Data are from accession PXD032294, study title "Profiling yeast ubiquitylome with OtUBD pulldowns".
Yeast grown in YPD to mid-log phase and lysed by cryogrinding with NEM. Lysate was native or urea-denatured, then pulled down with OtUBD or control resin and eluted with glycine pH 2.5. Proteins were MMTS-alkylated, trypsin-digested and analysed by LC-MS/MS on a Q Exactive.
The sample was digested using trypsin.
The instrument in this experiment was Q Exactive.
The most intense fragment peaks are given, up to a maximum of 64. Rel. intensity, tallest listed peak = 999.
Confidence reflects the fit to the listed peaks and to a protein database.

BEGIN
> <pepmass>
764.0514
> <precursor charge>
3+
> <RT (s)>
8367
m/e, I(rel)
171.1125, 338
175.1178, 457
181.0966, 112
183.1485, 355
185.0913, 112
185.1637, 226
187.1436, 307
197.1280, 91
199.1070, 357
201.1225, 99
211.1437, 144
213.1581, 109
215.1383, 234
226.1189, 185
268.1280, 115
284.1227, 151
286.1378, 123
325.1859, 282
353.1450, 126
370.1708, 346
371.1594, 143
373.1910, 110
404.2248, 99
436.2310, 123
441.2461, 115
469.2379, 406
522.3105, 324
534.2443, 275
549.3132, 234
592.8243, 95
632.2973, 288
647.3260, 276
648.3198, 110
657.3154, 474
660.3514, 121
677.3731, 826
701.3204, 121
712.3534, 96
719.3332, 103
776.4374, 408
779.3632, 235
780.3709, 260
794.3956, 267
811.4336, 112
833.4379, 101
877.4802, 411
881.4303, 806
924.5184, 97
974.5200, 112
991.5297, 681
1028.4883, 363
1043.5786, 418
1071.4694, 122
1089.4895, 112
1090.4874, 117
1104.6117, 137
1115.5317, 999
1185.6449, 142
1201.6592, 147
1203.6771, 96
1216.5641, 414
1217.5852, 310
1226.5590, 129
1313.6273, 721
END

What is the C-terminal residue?
That is arginine (R).

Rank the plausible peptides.
SPNAVYSPGESPLNTVQLFNR
Est. probability: 99%

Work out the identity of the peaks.
175.1178 = y1, 436.2310 = y3, 549.3132 = y4, 677.3731 = y5, 776.4374 = y6, 877.4802 = y7, 991.5297 = y8, 1104.6117 = y9, 1201.6592 = y10, 185.0913 = b2, 370.1708 = b4, 469.2379 = b5, 632.2973 = b6, 719.3332 = b7, 1089.4895 = b11, 660.3514 = y5-NH3, 592.8243 = y10-NH3++, 353.1450 = b4-NH3, 701.3204 = b7-H2O, 1071.4694 = b11-H2O, 441.2461 = a5, 284.1227 = internal-PGE, 325.1859 = internal-PLN, 1090.4874 = b11 iso1